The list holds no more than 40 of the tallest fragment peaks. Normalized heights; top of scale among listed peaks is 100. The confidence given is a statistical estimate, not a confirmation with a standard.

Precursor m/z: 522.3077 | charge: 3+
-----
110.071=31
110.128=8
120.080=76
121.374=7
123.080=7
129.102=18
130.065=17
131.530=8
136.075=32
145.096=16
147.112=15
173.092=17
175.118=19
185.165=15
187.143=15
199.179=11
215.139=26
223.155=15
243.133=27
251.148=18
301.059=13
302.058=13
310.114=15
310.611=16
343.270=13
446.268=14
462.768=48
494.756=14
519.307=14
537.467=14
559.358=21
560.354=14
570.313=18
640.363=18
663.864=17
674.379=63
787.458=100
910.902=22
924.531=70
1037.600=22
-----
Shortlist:
  ATIEILHLDLASLR (confidence 99%)
Calculated mass: 1563.8984 Da
Precursor mass error: +1.8 ppm
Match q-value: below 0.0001
From protein: WW domain-containing oxidoreductase (MEDL_32321, A0A8S3SCK7)
Observed mass: 1563.901 Da
Order not fixed by the main ion series: A1-T2, E4-I5, A11-L13
Explained peaks:
- 110.071: imm. H
- 145.096: a2
- 173.092: b2
- 175.118: y1
- 187.143: int TI-CO
- 215.139: int TI
- 223.155: int LH-CO
- 243.133: int IE
- 251.148: int LH
- 446.268: y4
- 462.768: y8(2+)
- 519.307: y9(2+)
- 559.358: y5
- 640.363: y11(2+)
- 674.379: y6
- 787.458: y7
- 924.531: y8
- 1037.600: y9

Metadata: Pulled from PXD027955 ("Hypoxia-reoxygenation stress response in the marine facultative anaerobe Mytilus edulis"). Organism(s): Mytilus edulis. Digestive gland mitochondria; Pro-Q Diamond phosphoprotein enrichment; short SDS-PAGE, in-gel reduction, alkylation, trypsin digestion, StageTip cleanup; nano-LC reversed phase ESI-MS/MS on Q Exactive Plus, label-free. Conditions of this sample: material: digestive gland mitochondria; extract: phosphoprotein enrichment; treatment: normoxic control. The digest was prepared with trypsin.